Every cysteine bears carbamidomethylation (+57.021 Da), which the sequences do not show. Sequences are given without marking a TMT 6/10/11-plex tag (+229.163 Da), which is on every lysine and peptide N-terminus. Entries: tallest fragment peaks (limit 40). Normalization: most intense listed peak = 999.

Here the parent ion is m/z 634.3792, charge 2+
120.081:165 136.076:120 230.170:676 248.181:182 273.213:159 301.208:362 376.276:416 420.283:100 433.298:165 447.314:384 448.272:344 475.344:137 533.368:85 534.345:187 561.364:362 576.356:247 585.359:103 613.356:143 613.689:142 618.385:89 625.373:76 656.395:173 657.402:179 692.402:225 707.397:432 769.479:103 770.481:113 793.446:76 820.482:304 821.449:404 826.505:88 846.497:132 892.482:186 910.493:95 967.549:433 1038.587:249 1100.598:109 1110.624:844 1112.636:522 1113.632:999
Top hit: AFLMEAK (prob. 0.99)
Modifications: only the fixed ones
Chemical formula: C53[13C]8H100N10[15N]2O14S
Monoisotopic mass: 1266.7412 Da
Mass error: +2.1 ppm
Intensity explained: 53%
Backbone bonds with an ion: 6 of 6
Observed mass: 1266.744 Da
Residues the ladder does not order: none
Matched peaks: 376.276 (y1), 447.314 (y2), 576.356 (y3), 707.397 (y4), 820.482 (y5), 967.549 (y6), 301.208 (b1), 448.272 (b2), 561.364 (b3), 692.402 (b4), 821.449 (b5), 892.482 (b6), 273.213 (a1), 420.283 (a2), 533.368 (a3), 793.446 (a5), 625.373 (parent-H2O^2+), 120.081 (imm F), 230.170 (whole tag)

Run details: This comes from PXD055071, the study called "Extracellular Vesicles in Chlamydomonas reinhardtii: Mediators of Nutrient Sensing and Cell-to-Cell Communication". Origin (species): Chlamydomonas reinhardtii. Sample conditions: material: extracellular vesicles from culture medium. Enzyme used for proteolysis: trypsin. Instrument: Orbitrap Fusion; fragmentation: HCD.